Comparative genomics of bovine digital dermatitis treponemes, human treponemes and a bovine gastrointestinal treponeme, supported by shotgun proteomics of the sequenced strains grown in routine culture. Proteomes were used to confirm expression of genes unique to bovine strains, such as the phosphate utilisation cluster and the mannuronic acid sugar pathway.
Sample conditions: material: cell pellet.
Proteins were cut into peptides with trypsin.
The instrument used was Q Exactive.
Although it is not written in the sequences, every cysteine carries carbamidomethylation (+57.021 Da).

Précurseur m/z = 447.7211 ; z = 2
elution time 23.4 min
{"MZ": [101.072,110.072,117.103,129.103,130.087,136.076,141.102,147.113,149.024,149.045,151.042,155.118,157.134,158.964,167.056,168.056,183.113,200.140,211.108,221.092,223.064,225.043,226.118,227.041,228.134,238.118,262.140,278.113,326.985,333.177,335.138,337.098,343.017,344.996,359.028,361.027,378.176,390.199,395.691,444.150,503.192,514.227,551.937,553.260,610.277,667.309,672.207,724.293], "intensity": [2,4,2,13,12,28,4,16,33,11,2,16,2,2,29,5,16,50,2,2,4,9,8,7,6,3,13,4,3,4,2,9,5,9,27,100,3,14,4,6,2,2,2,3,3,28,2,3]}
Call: NLGGYGADK [0.99]
Elemental formula: C38H59N11O14
Theoretical neutral mass: 893.4243 Da
Error: +3.7 ppm
Share of listed intensity explained: 37%
Backbone bonds with an ion: 7 of 8
Source protein: Electron transfer flavoprotein subunit alpha (HMPREF9195_00090, A0AA87NNY1)
Protein positions: 63-71
Residues the ladder does not order: N1-L2
Peak identities:
ion	m/z
a2	200.14
imm. Y	136.08
y7	667.31
y1	147.11
y4	390.20
y2	262.14
y1-H2O	129.10
y1-NH3	130.09
b2	228.13
int. GGY	278.11
y3	333.18
y5	553.26
y6	610.28
int. GGYG	335.14
b2-NH3	211.11